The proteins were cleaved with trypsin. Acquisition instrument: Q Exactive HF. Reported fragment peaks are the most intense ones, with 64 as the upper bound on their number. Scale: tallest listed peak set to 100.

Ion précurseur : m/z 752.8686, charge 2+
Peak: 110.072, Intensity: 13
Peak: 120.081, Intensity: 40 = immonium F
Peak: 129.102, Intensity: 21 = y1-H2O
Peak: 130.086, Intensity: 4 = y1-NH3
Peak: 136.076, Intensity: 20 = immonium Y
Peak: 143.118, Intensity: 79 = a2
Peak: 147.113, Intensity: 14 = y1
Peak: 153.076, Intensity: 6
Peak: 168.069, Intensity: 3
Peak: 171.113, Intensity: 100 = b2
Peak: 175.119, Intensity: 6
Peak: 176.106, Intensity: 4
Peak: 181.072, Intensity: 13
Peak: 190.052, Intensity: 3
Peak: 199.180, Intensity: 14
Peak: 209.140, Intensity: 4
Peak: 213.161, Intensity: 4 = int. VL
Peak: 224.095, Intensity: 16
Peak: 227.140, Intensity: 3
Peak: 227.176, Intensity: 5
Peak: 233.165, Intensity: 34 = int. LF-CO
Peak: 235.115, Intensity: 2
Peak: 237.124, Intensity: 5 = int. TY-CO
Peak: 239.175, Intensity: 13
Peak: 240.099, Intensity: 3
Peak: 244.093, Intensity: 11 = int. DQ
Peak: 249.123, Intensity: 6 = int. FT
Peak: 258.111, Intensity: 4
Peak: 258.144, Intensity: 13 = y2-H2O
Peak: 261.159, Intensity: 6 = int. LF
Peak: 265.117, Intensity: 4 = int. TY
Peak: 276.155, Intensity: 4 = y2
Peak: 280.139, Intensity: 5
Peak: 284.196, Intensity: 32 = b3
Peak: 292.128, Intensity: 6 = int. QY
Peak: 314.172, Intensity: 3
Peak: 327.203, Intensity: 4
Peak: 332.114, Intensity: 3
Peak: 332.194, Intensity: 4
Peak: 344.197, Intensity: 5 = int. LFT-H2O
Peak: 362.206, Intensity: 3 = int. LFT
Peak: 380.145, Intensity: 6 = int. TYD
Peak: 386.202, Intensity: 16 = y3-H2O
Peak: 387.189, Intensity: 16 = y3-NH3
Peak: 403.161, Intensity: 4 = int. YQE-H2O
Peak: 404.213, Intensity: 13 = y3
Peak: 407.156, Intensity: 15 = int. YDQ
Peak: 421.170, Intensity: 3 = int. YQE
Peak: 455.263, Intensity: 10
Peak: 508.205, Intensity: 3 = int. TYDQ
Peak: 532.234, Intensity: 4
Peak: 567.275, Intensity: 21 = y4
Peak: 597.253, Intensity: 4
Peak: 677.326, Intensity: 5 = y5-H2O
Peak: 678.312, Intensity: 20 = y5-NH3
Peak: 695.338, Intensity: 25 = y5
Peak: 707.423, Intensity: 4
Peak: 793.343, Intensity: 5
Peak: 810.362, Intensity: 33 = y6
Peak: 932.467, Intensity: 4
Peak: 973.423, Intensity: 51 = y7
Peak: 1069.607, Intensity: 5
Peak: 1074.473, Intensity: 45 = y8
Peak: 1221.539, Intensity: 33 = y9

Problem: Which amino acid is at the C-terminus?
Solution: K = lysine.

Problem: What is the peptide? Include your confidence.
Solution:
* AVLFTYDQYQEK	very high, 99%

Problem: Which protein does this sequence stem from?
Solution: Adiponectin (Adipoq, Q60994), residues 184 to 195; it is shared, with other genes numbering 1.